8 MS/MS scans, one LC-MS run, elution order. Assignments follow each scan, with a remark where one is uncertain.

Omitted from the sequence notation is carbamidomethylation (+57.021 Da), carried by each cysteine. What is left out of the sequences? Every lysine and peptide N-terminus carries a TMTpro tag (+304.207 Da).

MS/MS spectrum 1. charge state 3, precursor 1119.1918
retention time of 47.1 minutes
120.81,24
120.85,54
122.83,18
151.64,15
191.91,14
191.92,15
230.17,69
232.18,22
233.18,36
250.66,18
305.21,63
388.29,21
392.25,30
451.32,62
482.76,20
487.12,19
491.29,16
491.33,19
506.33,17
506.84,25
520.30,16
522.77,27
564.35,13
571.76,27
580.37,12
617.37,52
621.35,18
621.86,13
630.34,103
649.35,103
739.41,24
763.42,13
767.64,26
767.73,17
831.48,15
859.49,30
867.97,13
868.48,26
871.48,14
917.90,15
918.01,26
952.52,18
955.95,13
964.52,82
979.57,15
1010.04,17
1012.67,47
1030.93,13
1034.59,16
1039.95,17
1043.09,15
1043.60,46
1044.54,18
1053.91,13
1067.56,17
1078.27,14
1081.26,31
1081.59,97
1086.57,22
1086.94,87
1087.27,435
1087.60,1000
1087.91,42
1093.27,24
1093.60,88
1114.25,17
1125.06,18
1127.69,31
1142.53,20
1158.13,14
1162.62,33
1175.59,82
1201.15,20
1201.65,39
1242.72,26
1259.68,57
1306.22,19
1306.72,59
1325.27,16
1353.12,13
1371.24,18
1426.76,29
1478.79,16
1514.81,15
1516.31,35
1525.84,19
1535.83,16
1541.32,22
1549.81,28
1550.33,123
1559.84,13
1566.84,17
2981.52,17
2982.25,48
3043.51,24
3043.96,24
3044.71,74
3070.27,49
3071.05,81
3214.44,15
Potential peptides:
1) SRSPSQN[+0.9840]SQQS[+79.9663]FDSSSPPTPQCQK selected as M+1 - 0.30
2) SRSPSQNSQQ[+0.9840]S[+79.9663]FDSSSPPTPQCQK selected as M+1 - 0.15
3) SRSPSQNSQ[+0.9840]QS[+79.9663]FDSSSPPTPQCQK selected as M+1 - 0.10
4) SRSPSQNSQQSFDSSS[+79.9663]PPTPQCQK selected as M+2 - 0.10
5) something else - 0.35
Observed mass: 3354.554 Da (M+1 peak)
Peak labels under the best match:
- y8++, 630.34
- y5, 964.52
- tag ion, 305.21
- y1, 451.32
- y8, 1259.68
- b3-H2O, 617.37
- y7, 1162.62
- b1, 392.25
- b7-H2O++, 522.77
- y3, 739.41
- y5++, 482.76
- b7-H2O, 1044.54
- b13++, 917.90
- b15-H3PO4++, 955.95

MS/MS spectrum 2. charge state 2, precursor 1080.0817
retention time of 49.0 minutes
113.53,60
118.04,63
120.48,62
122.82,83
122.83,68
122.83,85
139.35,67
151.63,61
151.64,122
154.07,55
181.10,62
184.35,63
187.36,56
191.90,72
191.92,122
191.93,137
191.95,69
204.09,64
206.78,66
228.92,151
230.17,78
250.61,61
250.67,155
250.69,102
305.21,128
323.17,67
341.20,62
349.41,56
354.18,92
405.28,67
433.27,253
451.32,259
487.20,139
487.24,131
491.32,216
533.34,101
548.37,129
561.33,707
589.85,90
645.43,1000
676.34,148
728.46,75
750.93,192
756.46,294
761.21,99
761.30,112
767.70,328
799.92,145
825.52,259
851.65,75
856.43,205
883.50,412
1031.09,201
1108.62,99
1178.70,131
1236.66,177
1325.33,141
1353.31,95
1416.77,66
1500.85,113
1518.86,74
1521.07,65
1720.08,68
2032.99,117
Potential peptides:
1) QQPPQPQQPT[+79.9663]PPK - 0.99
Cleavages seen: 8 of 12
Observed mass: 2158.149 Da
Specificity: one end was not made by the enzyme
Peak labels:
- y3, 645.43
- b2, 561.33
- b5, 883.50
- y1, 451.32
- y5-H3PO4, 825.52
- b1, 433.27
- parent-H3PO4++, 1031.09
- y11-H3PO4++, 750.93
- b8, 1236.66
- int. PPQPQQ, 676.34
- y11++, 799.92
- y2, 548.37
- tag ion, 305.21
- y11-H3PO4, 1500.85
- a2, 533.34
- b7, 1108.62
- int. QPQ, 354.18
- y8-H3PO4++, 589.85
- y4-H3PO4, 728.46
- int. QPP, 323.17
- a1, 405.28
- b10-H3PO4, 1416.77

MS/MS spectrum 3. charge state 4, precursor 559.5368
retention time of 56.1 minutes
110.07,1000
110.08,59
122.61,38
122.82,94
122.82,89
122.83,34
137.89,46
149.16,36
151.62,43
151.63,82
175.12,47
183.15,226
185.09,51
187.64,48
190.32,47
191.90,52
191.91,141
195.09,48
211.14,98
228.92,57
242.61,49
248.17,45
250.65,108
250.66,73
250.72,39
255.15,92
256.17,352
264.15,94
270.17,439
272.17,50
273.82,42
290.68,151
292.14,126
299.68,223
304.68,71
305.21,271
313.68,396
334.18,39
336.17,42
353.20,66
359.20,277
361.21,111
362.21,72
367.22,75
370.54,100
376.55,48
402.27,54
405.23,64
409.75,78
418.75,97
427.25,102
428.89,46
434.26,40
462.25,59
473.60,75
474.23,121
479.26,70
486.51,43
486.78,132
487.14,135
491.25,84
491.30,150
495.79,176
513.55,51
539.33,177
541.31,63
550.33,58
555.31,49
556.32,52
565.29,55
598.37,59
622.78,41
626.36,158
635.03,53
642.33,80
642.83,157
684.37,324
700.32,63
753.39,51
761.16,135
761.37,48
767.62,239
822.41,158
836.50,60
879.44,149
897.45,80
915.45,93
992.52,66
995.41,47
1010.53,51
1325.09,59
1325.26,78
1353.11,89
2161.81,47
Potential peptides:
1) PHSPLPGHLGSS[+79.9663]PLDSPR - 0.90
2) PHSPLPGHLGS[+79.9663]SPLDSPR - 0.05
The fragments leave the site open.
Cleavages seen: 13 of 17
Observed mass: 2234.118 Da
Peak labels under the best match:
- Imm-H, 110.07
- b2++, 270.17
- b3++, 313.68
- y6, 684.37
- y3, 359.20
- tag ion, 305.21
- int. PL-CO, 183.15
- b2, 539.33
- b7++, 495.79
- b3, 626.36
- b7-H2O++, 486.78
- int. PGH, 292.14
- y4, 474.23
- int. PL, 211.14
- b5++, 418.75
- y2-NH3, 255.15
- y9-H3PO4, 897.45
- b5-H2O++, 409.75
- b4++, 362.21
- b3-H2O++, 304.68
- b4-H2O++, 353.20
- int. LPGH, 405.23
- y13++, 700.32
- b5, 836.50
- int. PGHLG, 462.25
- a3, 598.37
- b1, 402.27
- y10-H3PO4, 1010.53
- int. SP, 185.09
- y7-H3PO4, 753.39
- y2, 272.17
- b8-H2O++, 555.31
- int. GH, 195.09
- b8+++, 376.55
- y9, 995.41
- y1, 175.12

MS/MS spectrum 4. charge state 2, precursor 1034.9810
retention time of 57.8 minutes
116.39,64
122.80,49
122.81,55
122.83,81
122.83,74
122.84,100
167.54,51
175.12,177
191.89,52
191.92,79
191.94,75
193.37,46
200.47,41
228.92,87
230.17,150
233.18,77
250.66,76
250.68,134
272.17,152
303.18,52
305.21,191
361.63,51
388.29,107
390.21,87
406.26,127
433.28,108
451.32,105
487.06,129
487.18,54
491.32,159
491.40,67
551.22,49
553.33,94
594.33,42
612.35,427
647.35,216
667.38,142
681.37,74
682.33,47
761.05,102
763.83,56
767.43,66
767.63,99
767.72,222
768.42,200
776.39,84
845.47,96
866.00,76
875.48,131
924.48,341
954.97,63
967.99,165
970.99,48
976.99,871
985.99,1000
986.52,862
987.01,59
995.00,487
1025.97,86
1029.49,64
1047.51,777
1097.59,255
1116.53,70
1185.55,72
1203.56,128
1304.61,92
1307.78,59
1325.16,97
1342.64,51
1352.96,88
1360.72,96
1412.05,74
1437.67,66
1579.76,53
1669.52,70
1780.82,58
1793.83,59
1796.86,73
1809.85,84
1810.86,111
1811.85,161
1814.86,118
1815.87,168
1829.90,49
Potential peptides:
1) TFNTSS[+79.9663]PSSEGSLSQR - 0.95
Cleavages seen: 10 of 15
Observed mass: 2067.947 Da
Specificity: one end was not made by the enzyme
Peak labels:
- parent-H3PO4++, 985.99
- y10, 1047.51
- b6-H3PO4, 924.48
- y6, 647.35
- b4, 768.42
- tag ion, 305.21
- y1, 175.12
- b3, 667.38
- y12-H3PO4, 1203.56
- b1, 406.26
- b2, 553.33
- y13-H3PO4, 1304.61
- y3, 390.21
- parent-H2O++, 1025.97
- y7, 776.39
- b15-H3PO4, 1796.86
- y11-H3PO4, 1116.53
- y10-H2O, 1029.49
- y2, 303.18

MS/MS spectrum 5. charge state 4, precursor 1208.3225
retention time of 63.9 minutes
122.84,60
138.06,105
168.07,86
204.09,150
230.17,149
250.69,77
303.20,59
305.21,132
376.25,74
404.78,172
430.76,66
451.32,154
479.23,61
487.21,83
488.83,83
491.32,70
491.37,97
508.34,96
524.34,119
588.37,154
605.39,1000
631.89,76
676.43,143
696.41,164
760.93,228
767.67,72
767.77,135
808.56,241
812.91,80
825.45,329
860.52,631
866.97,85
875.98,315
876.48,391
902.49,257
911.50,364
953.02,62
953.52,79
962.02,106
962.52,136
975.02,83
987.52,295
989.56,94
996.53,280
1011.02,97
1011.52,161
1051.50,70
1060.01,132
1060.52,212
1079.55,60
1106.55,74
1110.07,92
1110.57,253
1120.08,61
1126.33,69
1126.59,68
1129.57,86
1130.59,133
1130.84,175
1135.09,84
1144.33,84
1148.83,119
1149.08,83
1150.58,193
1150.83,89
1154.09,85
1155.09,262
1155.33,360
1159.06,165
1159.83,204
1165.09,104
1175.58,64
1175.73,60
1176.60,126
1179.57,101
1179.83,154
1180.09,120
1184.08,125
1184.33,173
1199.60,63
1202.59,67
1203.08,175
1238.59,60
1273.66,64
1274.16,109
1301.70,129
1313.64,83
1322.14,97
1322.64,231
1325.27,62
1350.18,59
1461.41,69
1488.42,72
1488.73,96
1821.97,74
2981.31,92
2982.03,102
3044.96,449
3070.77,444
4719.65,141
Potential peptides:
1) AKPAAQSEEETATS[+79.9663]PAASPTPQS[+79.9663]AERS[+79.9663]PSQEPSAPGK - 0.65
2) AKPAAQSEEETATS[+79.9663]PAASPT[+79.9663]PQSAERS[+79.9663]PSQEPSAPGK - 0.15
3) AKPAAQSEEETATS[+79.9663]PAAS[+79.9663]PTPQSAERS[+79.9663]PSQEPSAPGK - 0.10
4) something else - 0.10
The fragments leave the site open.
Observed mass: 4829.261 Da
Peak labels under the best match:
- y3, 605.39
- y6, 860.52
- b11++ isotope, 876.48
- b12++, 911.50
- b10++, 825.45
- b11++, 875.98
- b14-H3PO4++, 996.53
- b12-H2O++, 902.49
- b2, 808.56
- y23-H3PO4++ isotope, 1322.64
- b9++, 760.93
- y17-H3PO4++ isotope, 1060.52
- y20-H3PO4++ isotope, 1203.08
- b2++, 404.78
- y19-H3PO4++, 1159.06
- b8++, 696.41
- y1, 451.32
- b6++, 588.37
- y4, 676.43
- b13++ isotope, 962.52
- y17-H3PO4++, 1060.01
- tag ion, 305.21
- y10, 1301.70
- b5++, 524.34
- b13++, 962.02
- b17++, 1165.09
- y23-H3PO4++, 1322.14
- y2, 508.34
- y7, 989.56
- b16++, 1129.57
- b11-H2O++, 866.97
- b4++, 488.83
- y12++, 812.91
- b13-H2O++ isotope, 953.52
- b7++, 631.89
- b1, 376.25
- b12, 1821.97
- y2-NH3, 491.32
- y20-H3PO4++, 1202.59
- y6++, 430.76
- b18-H2O++, 1199.60
- b13-H2O++, 953.02
- b6, 1175.73
- y3++, 303.20

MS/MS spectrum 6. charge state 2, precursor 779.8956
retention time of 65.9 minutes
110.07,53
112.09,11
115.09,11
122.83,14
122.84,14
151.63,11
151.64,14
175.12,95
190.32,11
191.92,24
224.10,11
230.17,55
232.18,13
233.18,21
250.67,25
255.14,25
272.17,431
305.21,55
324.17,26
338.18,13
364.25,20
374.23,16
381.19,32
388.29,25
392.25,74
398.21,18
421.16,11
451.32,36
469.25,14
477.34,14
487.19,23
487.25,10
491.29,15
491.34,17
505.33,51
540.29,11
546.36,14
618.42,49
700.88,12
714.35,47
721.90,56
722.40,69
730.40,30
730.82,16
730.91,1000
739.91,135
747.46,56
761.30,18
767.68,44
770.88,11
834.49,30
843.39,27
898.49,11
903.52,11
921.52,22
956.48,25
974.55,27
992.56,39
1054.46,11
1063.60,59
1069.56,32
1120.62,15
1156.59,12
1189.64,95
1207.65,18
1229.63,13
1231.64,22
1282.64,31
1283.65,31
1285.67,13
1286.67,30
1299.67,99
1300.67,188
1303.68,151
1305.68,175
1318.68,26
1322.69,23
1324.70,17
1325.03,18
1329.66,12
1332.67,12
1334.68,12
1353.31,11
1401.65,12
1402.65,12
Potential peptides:
1) SLLESSAAGS[+79.9663]PR - 0.99
Cleavages seen: 11 of 11
Observed mass: 1557.777 Da
Specificity: one end was not made by the enzyme
Peak labels:
- parent-H3PO4++, 730.91
- y2, 272.17
- b10-H3PO4, 1189.64
- y1, 175.12
- b1, 392.25
- b8, 1063.60
- b4, 747.46
- tag ion, 305.21
- b2, 505.33
- b3, 618.42
- y8-H3PO4, 714.35
- b7, 992.56
- y11-H3PO4, 1069.56
- b5, 834.49
- y9-H3PO4, 843.39
- b7-H2O, 974.55
- y10-H3PO4, 956.48
- y2-NH3, 255.14
- b6, 921.52
- a1, 364.25
- y4-H3PO4, 398.21
- b9, 1120.62
- y5-H3PO4, 469.25
- a2, 477.34
- y6-H3PO4, 540.29
- b6-H2O, 903.52
- y10, 1054.46
- Imm-R-NH3, 112.09
- parent-H2O++, 770.88
- y3-H2O, 421.16

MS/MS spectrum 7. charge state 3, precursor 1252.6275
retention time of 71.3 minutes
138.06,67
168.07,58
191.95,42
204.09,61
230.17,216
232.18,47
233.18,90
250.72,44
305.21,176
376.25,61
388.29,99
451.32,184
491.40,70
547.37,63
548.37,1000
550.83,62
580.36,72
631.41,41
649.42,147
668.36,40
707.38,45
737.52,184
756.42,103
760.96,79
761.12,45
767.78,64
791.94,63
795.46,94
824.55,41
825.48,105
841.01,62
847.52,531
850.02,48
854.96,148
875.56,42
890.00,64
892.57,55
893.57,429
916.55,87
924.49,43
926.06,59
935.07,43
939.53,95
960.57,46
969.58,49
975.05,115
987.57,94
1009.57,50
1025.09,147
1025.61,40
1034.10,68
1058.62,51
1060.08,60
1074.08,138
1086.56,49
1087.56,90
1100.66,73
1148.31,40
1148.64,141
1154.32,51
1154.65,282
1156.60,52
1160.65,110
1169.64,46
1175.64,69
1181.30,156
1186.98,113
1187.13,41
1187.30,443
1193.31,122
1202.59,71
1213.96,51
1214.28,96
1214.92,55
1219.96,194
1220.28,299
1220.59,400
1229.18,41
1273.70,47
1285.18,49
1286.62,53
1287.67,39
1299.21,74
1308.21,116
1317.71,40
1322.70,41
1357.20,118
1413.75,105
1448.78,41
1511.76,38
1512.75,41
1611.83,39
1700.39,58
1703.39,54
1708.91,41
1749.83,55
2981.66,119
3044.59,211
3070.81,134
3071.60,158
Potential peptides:
1) KSS[+79.9663]PKEEVAS[+79.9663]EPEEAAS[+79.9663]PTTPK - 0.98
Cleavages seen: 12 of 21
Observed mass: 3754.861 Da
Peak labels:
- y2, 548.37
- y5, 847.52
- b3-H3PO4, 893.57
- parent-H3PO4+++, 1219.96
- y1, 451.32
- b1, 737.52
- tag ion, 305.21
- y3, 649.42
- b11-H3PO4++, 1074.08
- b9++, 975.05
- b6++, 825.48
- y11-H3PO4, 1413.75
- b8++, 939.53
- y7-H3PO4, 987.57
- y6-H3PO4, 916.55
- b5++, 760.96
- b7++, 890.00
- b7-H3PO4++, 841.01
- b9-H3PO4++, 926.06
- y8, 1156.60
- y8-H3PO4, 1058.62
- b10-H3PO4++, 1009.57
- y11-H3PO4++, 707.38
- b16-H3PO4++, 1322.70
- y3-H2O, 631.41
- b13-H3PO4++, 1187.13
- b2, 824.55

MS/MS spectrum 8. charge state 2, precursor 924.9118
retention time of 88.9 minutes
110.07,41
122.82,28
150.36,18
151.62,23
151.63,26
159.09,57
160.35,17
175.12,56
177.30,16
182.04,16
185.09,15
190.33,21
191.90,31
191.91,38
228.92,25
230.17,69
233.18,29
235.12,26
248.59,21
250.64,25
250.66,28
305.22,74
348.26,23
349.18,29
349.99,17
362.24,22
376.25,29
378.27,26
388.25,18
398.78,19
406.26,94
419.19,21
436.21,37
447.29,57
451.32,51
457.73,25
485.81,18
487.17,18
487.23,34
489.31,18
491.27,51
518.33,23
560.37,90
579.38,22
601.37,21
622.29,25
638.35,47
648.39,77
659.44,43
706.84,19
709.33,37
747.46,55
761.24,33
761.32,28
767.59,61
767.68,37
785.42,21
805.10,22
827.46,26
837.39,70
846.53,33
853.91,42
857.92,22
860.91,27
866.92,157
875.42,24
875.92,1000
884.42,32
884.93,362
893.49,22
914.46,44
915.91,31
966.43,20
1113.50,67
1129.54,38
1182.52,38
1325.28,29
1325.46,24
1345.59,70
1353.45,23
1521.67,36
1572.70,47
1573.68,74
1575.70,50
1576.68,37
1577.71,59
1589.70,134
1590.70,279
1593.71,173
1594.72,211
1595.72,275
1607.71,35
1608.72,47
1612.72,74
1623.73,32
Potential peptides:
1) TYS[+79.9663]FEQSWSSSR - 0.98
Cleavages seen: 9 of 11
Observed mass: 1847.809 Da
Peak labels:
- parent-H3PO4++, 875.92
- b1, 406.26
- tag ion, 305.22
- y7, 837.39
- y11-H3PO4, 1345.59
- y9, 1113.50
- Imm-W, 159.09
- y1, 175.12
- b3-H3PO4, 638.35
- b5-H3PO4, 914.46
- b7-H3PO4, 1129.54
- y10-H3PO4, 1182.52
- y6, 709.33
- y4, 436.21
- parent-H2O++, 915.91
- y3, 349.18
- a1, 378.27
- y5, 622.29
- b4-H3PO4, 785.42
- y8, 966.43

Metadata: This one is from Mus musculus. The study characterises knock-in mice carrying a human autism-linked Dyrk1a frameshift mutation (I48K) and tests whether early chronic lithium treatment rescues their phenotypes. Whole-brain phospho-proteomes were compared between wild-type and mutant mice, vehicle- or lithium-treated, at postnatal day 21. Only two fraction runs are deposited, so each run likely holds several conditions. Conditions of this sample: material: whole brain; time: postnatal day 21; extract: phosphopeptide immunoaffinity enrichment. The peptides result from digestion with trypsin. Tandem mass spectra were obtained on Orbitrap Fusion by means of HCD fragmentation.